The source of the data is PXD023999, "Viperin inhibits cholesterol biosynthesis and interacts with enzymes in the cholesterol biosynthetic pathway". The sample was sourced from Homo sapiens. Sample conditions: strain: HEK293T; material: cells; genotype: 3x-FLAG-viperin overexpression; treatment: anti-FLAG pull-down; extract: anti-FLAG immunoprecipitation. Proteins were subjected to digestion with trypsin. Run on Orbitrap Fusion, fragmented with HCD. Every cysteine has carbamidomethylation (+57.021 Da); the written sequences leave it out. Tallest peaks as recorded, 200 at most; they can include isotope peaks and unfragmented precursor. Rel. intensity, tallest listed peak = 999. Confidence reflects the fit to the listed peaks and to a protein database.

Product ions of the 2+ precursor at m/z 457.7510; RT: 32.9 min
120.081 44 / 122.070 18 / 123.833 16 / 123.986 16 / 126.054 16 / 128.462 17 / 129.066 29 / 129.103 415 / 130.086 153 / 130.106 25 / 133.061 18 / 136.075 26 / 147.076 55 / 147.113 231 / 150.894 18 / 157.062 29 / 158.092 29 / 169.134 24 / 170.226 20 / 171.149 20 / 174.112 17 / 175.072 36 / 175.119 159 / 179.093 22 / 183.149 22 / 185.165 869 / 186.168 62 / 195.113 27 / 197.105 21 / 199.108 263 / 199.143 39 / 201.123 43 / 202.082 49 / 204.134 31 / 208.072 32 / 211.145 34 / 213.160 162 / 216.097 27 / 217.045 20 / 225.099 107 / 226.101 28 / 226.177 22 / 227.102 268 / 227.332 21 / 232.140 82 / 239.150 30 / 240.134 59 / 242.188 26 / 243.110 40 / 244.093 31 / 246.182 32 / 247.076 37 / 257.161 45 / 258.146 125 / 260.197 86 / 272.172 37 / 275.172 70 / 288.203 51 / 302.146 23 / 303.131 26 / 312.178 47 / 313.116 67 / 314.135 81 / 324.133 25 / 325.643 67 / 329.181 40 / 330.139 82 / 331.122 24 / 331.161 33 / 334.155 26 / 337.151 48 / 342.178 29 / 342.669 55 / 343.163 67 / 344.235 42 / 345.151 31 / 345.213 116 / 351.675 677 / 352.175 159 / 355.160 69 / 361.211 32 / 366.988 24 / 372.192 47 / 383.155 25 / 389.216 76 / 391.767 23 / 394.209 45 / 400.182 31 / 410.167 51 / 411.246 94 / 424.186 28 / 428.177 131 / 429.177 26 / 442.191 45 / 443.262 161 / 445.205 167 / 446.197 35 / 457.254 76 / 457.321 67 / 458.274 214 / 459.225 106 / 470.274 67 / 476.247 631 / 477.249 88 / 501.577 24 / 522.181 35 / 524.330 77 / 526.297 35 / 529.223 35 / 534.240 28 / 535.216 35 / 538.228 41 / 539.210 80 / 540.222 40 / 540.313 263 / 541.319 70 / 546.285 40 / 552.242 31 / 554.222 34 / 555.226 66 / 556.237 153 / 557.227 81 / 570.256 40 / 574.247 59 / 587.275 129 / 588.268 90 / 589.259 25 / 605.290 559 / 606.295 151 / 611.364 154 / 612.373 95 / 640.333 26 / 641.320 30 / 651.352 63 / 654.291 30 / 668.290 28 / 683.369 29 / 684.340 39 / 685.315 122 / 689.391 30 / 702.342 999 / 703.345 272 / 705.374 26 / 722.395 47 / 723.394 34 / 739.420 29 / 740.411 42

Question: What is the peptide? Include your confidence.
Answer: LVPESNQK
Reliability: high, 99%

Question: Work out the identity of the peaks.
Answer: y1 = 147.113, y2 = 275.172, y3 = 389.216, y4 = 476.247, y5 = 605.290, y6 = 702.342, y6++ = 351.675, b2 = 213.160, b6 = 640.333, y1-H2O = 129.103, y1-NH3 = 130.086, y2-H2O = 257.161, y2-NH3 = 258.146, y3-NH3 = 372.192, y5-H2O = 587.275, y5-NH3 = 588.268, y6-NH3 = 685.315, y6-H2O++ = 342.669, y6-NH3++ = 343.163, a2 = 185.165, internal PE-CO = 199.108, internal SN = 202.082, internal PE = 227.102, internal NQ = 243.110, internal PES = 314.135, internal SNQ = 330.139, internal PESN = 428.177, internal PESNQ = 556.237, y1-H2O isotope = 130.106, a2 isotope = 186.168, y6++ isotope = 352.175, internal PESN isotope = 429.177, y4 isotope = 477.249, y5 isotope = 606.295, y6 isotope = 703.345

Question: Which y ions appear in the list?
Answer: y1, y2, y3, y4, y5 and y6.

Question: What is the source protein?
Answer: S-adenosylmethionine-dependent nucleotide dehydratase RSAD2 (RSAD2, Q8WXG1), residues 289 to 296.

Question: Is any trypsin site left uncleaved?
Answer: Zero missed sites.

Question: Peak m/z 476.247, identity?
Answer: m/z 476.247: y4, the last 4 residues (SNQK), charge 1+.